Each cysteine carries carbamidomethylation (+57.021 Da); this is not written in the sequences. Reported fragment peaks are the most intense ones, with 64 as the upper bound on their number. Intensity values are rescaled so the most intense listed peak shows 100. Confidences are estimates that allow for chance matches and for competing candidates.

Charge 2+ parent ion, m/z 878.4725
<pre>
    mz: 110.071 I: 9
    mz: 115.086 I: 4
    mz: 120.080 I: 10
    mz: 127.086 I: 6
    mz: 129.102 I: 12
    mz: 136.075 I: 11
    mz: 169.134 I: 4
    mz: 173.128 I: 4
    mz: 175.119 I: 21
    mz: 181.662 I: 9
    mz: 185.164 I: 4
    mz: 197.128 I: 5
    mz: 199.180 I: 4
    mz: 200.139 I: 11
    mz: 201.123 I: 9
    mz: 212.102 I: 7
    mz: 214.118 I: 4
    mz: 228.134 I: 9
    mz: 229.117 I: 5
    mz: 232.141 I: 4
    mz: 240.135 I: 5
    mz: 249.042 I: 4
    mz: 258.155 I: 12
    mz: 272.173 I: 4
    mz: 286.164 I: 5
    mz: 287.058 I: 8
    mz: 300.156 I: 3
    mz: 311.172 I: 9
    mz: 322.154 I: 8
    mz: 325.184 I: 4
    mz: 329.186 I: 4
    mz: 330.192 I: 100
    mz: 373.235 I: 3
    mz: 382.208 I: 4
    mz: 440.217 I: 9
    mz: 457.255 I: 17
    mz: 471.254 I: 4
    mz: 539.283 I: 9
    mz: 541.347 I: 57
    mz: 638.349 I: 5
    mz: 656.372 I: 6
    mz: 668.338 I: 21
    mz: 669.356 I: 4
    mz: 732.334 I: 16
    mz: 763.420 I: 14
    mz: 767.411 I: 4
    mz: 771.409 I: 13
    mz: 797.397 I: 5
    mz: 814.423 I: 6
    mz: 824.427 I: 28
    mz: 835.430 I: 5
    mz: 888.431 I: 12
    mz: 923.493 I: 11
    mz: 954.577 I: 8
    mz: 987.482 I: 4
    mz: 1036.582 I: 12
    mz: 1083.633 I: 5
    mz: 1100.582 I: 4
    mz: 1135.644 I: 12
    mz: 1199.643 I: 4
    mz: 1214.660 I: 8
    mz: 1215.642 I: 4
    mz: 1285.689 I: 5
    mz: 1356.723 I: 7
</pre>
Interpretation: NLTAAAMEGKLDPVIGR
Confidence in the match: near certain
Backbone bonds with an ion: 12 of 16 | Measured neutral mass: 1754.930 Da | Order not shown by the fragments: N1-L2, G9-K10, P13-I15
Peaks accounted for: 175.119 is y1; 200.139 is a2; 214.118 is AAA internal; 228.134 is b2; 232.141 is y2; 311.172 is b3-H2O; 329.186 is b3; 382.208 is b4-H2O; 471.254 is b5; 541.347 is y5; 656.372 is y6; 954.577 is y9; 987.482 is b10; 1083.633 is y10; 1100.582 is b11; 1214.660 is y11; 1285.689 is y12; 1356.723 is y13

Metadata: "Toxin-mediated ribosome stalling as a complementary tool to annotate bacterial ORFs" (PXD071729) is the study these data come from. Organism: Mycobacterium tuberculosis H37Rv. Protein digestion was performed with trypsin. Recorded on Orbitrap Eclipse.